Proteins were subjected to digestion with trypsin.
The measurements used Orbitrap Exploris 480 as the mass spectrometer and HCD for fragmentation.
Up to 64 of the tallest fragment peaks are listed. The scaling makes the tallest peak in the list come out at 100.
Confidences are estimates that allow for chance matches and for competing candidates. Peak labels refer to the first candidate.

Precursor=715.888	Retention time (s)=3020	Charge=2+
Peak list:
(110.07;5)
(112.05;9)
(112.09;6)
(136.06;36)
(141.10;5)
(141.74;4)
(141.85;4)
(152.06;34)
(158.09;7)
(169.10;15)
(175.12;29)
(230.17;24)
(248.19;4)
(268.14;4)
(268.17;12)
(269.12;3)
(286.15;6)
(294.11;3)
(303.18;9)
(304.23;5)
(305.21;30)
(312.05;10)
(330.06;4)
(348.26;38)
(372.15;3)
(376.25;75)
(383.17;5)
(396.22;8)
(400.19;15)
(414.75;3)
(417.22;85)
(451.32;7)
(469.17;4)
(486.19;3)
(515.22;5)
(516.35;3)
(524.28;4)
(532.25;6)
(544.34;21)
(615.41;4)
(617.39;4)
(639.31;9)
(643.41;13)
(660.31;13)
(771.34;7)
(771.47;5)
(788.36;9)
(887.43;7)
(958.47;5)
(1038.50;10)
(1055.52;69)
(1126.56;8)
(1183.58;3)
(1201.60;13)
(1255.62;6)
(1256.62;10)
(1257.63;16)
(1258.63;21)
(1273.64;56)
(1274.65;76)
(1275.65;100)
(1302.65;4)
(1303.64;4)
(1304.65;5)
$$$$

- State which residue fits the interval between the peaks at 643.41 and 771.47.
  Gap of 128.06 observed, consistent with residue mass 128.06 for glutamine (Q).

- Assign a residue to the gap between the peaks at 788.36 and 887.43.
  The match is valine (V): gap 99.07, residue mass 99.07.

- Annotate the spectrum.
  175.12 (y1); 303.18 (y2); 417.22 (y3); 532.25 (y4); 660.31 (y6); 788.36 (y7); 887.43 (y8); 958.47 (y9); 1055.52 (y10); 376.25 (b1); 544.34 (b3); 643.41 (b4); 771.47 (b5); 158.09 (y1-NH3); 286.15 (y2-NH3); 400.19 (y3-NH3); 515.22 (y4-NH3); 771.34 (y7-NH3); 1038.50 (y10-NH3); 348.26 (a1); 516.35 (a3); 615.41 (a4); 141.10 (int. PA-CO); 169.10 (int. PA); 268.17 (int. PAV); 372.15 (int. QGAD); 396.22 (int. PAVQ); 524.28 (int. PAVQGA); 112.09 (R-NH3 immonium); 305.21 (cleaved tag)

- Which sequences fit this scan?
  1) (+304.21)-APAVQGADNQR (prob. 99%)

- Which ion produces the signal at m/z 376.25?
  Ion: b1. m/z: 376.25. Corresponds to the first residue (A), charge 1+.